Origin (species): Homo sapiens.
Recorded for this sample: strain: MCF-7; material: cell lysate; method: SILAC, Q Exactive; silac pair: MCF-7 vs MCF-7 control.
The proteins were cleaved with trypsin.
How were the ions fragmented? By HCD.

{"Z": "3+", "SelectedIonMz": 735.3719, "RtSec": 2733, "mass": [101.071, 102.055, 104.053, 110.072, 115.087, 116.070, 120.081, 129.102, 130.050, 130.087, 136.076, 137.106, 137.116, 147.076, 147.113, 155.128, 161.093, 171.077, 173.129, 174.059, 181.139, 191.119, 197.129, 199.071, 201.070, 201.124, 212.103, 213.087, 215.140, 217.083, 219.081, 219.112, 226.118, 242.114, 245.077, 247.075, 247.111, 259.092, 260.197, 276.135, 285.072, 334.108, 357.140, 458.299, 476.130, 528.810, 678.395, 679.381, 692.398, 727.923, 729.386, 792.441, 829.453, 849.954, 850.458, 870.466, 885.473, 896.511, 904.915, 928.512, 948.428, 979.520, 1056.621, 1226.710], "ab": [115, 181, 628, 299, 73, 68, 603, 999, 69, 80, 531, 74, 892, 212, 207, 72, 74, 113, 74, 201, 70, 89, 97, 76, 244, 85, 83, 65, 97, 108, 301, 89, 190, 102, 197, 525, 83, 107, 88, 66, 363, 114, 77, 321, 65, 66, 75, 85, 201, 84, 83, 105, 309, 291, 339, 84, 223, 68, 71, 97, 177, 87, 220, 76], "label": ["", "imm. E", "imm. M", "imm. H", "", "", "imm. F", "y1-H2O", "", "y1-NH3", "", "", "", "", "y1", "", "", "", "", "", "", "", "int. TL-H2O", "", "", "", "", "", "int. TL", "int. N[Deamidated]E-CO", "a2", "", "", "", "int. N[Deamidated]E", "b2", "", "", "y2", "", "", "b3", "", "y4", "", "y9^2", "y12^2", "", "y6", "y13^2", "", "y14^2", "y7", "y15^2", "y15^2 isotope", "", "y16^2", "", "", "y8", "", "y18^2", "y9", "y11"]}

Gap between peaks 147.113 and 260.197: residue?
The two peaks differ by 113.084; this matches leucine or isoleucine (L/I), residue mass 113.084.

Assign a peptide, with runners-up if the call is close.
MDSTAN[Deamidated]EVEAVKVHSFPTLK
Estimated probability: 99%
Alternative assignments: nothing close

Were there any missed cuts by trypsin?
No cut occurred after K12, so the count is 1.

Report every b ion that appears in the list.
b2 and b3.